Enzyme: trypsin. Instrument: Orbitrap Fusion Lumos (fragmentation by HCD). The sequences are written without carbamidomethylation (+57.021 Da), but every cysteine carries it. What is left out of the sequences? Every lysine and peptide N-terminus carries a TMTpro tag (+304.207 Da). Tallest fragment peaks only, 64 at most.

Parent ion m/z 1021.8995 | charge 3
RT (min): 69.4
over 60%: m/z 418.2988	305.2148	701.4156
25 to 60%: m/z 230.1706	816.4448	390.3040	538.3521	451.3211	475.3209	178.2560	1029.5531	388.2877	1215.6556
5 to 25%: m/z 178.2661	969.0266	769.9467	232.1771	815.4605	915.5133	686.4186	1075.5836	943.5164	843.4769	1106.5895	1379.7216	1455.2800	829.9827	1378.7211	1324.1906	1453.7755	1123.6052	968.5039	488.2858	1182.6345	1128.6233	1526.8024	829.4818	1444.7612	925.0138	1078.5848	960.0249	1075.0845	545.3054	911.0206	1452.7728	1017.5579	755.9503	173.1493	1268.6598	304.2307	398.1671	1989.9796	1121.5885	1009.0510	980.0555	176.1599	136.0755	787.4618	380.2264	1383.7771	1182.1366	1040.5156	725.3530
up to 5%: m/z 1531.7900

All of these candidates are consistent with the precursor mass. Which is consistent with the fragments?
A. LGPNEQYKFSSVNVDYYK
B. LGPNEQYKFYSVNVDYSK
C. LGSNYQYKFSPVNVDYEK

Final answer: B, LGPNEQYKFYSVNVDYSK. Matched b and y ions: 11 for A, 20 for B and 3 for C.

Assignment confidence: 90%
Identified fragments:
136.0755: immonium Y
305.2148: intact tag
390.3040: a1
398.1671: GPNE internal
418.2988: b1
451.3211: y1
475.3209: b2
538.3521: y2
686.4186: b4
701.4156: y3
769.9467: b8++
787.4618: a5
815.4605: b5
816.4448: y4
843.4769: b9++
915.5133: y5
925.0138: b10++
943.5164: b6
1009.0510: b12-H2O++
1029.5531: y6
1075.0845: b13++
1075.5836: b13++ 13C
1078.5848: a7
1106.5895: b7
1128.6233: y7
1182.1366: b15++
1182.6345: b15++ 13C
1215.6556: y8
1378.7211: y9
1379.7216: y9 13C